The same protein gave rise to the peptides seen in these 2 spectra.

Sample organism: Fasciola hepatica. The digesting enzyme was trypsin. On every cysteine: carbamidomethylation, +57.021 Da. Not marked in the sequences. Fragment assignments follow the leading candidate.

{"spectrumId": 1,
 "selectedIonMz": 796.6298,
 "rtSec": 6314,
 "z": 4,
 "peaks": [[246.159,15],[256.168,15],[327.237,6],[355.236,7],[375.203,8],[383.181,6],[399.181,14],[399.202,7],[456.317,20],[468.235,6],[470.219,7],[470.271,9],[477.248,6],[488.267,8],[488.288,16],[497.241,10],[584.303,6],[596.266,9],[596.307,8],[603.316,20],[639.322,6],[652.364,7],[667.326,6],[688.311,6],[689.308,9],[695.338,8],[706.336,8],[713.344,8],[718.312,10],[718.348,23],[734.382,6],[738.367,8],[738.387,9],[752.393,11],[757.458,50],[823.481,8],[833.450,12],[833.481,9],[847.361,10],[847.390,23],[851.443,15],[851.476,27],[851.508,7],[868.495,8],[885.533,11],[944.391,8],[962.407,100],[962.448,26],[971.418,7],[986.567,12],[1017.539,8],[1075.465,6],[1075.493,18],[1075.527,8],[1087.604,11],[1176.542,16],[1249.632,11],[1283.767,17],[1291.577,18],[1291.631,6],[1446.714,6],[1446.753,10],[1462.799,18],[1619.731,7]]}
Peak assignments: y2 +AR 246.159, y3 +E 375.203, y4 +L 488.288, y5 +D 603.316, y6 +D 718.348, y7 +E 847.390, y8 +D 962.407, y9 +I 1075.493, y10 +T 1176.542, y11 +D 1291.577, b3 +ALA 256.168, b4 +V 355.236, b7 +DGG 584.303, b9 +PG 738.387, b10 +L 851.476, b14 1249.632, y4-H2O 470.271, y8-H2O 944.391, y26-H2O 2+ 1291.631, b10-H2O 833.450, b12-H2O 1017.539, b17-H2O 1446.714, a10 823.481
Putative peptide: ALAVDGGPGLPSVDASGVGSNADTIDEDDLEAR
Certainty: very strong

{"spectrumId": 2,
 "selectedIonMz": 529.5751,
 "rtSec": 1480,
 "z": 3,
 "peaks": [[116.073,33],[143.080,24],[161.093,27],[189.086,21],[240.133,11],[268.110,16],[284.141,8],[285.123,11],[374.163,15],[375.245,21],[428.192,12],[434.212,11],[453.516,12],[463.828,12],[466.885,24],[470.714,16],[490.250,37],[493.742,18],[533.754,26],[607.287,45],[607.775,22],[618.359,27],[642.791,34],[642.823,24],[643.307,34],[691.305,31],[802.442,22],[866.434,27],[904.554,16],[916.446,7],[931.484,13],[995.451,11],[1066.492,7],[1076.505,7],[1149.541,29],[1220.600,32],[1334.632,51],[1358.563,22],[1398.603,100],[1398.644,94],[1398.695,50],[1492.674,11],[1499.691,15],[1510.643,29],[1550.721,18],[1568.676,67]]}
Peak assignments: y5 618.359, y7 +TM[+15.9949] 866.434, y9 2+ +AE 533.754, y10 2+ +M[+15.9949] 607.287, y11 2+ +A 642.791, y12 +N 1398.644, y12 3+ 466.885, y13 +T 1499.691, b2 +ST 189.086, b4 +NA 374.163, y7-CH4SO 802.442, y8-CH4SO 931.484, y12-CH4SO 1334.632, y12-NH3 2+ 691.305, b3-H2O 285.123, a2 161.093
Putative peptide: STNAM[+15.9949]AETM[+15.9949]KDVTR
Certainty: very strong

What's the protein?
Charged multivesicular body protein 2a (D915_004510, A0A4E0RB70).

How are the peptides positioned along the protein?
STNAMAETMKDVTR (95-108), ALAVDGGPGLPSVDASGVGSNADTIDEDDLEAR (199-231).

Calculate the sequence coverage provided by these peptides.
That is 47 of 238 residues, so 20%.